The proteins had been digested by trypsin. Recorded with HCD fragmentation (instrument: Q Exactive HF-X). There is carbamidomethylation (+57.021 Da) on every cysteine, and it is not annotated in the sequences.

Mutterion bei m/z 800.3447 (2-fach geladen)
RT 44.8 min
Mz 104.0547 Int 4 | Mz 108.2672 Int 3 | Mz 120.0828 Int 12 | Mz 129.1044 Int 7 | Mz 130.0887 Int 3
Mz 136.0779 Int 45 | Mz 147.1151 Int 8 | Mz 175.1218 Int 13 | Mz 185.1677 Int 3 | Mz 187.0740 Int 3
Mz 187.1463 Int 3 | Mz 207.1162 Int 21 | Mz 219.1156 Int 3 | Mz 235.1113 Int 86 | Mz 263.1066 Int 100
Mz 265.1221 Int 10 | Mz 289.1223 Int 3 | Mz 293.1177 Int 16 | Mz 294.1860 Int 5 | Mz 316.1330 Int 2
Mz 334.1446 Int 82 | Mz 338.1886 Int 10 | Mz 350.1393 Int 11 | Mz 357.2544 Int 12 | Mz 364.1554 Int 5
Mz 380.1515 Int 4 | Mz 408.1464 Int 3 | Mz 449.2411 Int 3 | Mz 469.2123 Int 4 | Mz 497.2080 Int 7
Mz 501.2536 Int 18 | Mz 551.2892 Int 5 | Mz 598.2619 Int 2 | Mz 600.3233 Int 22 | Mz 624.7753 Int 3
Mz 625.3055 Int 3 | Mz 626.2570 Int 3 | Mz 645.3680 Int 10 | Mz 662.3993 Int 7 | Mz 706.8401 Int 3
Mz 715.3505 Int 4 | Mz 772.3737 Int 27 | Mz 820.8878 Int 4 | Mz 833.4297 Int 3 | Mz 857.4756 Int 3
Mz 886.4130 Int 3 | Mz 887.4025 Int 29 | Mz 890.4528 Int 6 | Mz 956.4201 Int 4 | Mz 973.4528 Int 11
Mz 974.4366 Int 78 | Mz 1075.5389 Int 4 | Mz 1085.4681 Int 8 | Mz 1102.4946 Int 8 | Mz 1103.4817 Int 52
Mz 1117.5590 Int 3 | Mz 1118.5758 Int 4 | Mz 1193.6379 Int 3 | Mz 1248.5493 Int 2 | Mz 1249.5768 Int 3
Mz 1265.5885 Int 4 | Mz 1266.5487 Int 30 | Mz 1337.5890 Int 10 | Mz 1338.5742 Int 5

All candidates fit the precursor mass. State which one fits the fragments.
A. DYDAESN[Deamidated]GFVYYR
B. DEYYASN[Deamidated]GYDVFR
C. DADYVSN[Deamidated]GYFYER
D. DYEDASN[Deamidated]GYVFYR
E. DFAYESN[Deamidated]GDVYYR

Answer: E

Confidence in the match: confident
Peaks accounted for: 120.08 -> immonium F, 136.08 -> immonium Y, 175.12 -> y1, 219.12 -> internal-FA, 235.11 -> a2, 263.11 -> b2, 265.12 -> internal-YE-CO, 293.12 -> internal-YE, 316.13 -> b3-H2O, 334.14 -> b3, 338.19 -> y2, 364.16 -> internal-AYE, 380.15 -> internal-YES, 469.21 -> a4, 497.21 -> b4, 501.25 -> y3, 598.26 -> a5, 600.32 -> y4, 624.78 -> y10-H2O^2+, 626.26 -> b5, 715.35 -> y5, 772.37 -> y6, 887.40 -> y7, 956.42 -> y8-H2O, 974.44 -> y8, 1085.47 -> y9-H2O, 1103.48 -> y9, 1266.55 -> y10, 1337.59 -> y11